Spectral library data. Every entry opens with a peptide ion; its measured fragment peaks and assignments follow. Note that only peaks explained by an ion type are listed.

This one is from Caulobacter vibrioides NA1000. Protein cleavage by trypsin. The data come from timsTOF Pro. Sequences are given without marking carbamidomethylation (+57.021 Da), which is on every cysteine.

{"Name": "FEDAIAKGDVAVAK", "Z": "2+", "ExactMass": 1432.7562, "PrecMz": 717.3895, "moz": [218.147,317.220,392.146,463.183,550.277,570.320,576.258,579.324,659.376,708.382,708.871,787.457,858.507,971.593,1117.556,1433.765], "abundance": [2,2,4,21,3,4,2,4,10,2,2,7,7,3,3,100], "annotation": ["y2","y3","b3","b4","b11-H2O 2+","y12-H2O 2+","b5","y12 2+","y7","precursor-H2O 2+","precursor-NH3 2+","y8","y9","y10","b11","precursor"]}
Estimated probability: 99%

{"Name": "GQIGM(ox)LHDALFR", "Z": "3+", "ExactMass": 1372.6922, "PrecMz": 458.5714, "moz": [311.177,418.249,435.276,506.309,621.335,650.333,740.380,758.399,871.483,1011.540,1075.537,1188.612], "abundance": [7,13,8,44,77,7,6,98,31,100,44,17], "annotation": ["y5 2+","y3-NH3","y3","y4","y5","y11-NH3 2+","y6-H2O","y6","y7","y9-CH4SO","y9","y10"]}
Estimated probability: 99%

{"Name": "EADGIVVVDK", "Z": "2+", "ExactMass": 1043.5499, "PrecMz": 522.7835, "moz": [244.094,262.140,355.124,361.206,385.211,460.277,468.213,513.778,559.345,672.431,729.454,844.480,915.520], "abundance": [5,27,38,65,10,43,10,14,100,18,15,54,12], "annotation": ["int ADG","y2","b4-H2O","y3","int DGIV","y4","b5-H2O","precursor-H2O 2+","y5","y6","y7","y8","y9"]}
Estimated probability: 99%

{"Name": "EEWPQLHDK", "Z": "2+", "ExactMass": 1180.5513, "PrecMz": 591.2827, "moz": [231.097,262.138,369.199,399.204,453.735,476.259,512.284,542.227,582.277,623.318,640.342,737.393,765.348,906.444,923.475,1034.516], "abundance": [6,6,18,7,4,11,11,4,6,9,12,100,3,13,37,6], "annotation": ["a2","y2","y6 2+","y3","y7-NH3 2+","int PQLH","y4","b4","precursor-H2O 2+","y5-NH3","y5","y6","b6-H2O","y7-NH3","y7","y8-H2O"]}
Estimated probability: 99%